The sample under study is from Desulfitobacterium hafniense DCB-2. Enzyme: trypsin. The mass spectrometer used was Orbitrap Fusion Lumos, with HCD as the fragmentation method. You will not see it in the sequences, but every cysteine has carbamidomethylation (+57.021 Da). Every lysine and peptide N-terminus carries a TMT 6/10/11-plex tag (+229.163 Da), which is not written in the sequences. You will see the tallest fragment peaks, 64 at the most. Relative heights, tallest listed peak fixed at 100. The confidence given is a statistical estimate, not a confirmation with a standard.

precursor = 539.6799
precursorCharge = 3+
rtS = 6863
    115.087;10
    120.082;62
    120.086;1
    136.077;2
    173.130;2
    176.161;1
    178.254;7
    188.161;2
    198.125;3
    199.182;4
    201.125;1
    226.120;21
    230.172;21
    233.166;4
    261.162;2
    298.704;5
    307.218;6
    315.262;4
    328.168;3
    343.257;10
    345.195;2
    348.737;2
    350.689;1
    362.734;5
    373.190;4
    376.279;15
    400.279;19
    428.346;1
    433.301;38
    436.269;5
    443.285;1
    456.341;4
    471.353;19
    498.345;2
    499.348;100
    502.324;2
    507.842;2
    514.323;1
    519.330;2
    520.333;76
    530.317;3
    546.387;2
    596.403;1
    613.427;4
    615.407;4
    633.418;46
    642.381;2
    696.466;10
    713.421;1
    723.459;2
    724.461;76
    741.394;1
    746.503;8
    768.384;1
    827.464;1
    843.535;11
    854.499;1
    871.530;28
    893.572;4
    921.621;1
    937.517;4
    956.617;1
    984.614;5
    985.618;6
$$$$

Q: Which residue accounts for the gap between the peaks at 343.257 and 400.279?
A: The gap is 57.022, which matches glycine (G), residue mass 57.021.

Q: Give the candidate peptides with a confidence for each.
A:
1) LGVPQFLLSGK, 99%

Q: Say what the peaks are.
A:
499.348 b3
724.461 b5
520.333 y3
120.082 immonium F
633.418 y4
433.301 y2
871.530 b6
230.172 intact tag
226.120 PQ internal
400.279 b2
471.353 a3
376.279 y1
843.535 a6
343.257 b1
696.466 a5
746.503 y5
985.618 b7 isotope
984.614 b7
233.166 FL-CO internal
893.572 y6
315.262 a1
373.190 PQF internal
615.407 y4-H2O
198.125 PQ-CO internal
261.162 FL internal
173.130 LS-CO internal
502.324 y3-H2O
201.125 LS internal
956.617 a7
854.499 b6-NH3
596.403 b4

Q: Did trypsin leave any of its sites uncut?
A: Zero.

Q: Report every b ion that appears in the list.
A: b1, b2, b3, b4, b5, b6 and b7.

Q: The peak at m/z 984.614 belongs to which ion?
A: The ion observed at m/z 984.614 is b7. It represents the first 7 residues (LGVPQFL), charge 1+.